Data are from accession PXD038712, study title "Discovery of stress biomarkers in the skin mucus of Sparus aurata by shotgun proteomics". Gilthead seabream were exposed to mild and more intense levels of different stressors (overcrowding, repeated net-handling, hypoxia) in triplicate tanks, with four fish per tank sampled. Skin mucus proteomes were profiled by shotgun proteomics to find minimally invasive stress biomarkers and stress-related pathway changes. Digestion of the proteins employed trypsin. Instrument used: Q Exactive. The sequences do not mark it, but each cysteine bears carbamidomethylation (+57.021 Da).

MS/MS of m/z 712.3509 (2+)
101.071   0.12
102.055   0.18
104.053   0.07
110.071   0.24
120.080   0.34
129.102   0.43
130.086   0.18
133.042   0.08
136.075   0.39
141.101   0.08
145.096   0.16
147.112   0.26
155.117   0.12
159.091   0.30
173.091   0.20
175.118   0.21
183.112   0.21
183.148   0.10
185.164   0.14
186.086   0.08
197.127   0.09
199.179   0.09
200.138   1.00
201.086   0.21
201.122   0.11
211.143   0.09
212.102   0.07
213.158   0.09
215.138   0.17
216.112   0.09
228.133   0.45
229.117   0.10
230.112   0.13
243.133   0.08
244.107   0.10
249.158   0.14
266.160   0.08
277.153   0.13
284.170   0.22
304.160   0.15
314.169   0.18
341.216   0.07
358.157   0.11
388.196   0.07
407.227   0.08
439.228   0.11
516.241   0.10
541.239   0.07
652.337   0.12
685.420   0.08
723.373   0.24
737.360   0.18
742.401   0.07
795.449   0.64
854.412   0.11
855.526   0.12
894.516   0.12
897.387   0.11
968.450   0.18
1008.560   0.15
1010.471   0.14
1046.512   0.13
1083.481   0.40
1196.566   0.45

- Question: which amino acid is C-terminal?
  Arginine, i.e. R.

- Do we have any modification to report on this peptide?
  No, none to report.

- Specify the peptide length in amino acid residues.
  It contains 12 residues.

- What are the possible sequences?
  1. NILDNMANVTYR (secure)

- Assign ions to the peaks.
  104.053 imm M
136.075 imm Y
175.118 y1+
200.138 a2+
228.133 b2+
341.216 b3+
439.228 y3+
652.337 y5+
723.373 y6+
854.412 y7+
968.450 y8+
1083.481 y9+
1196.566 y10+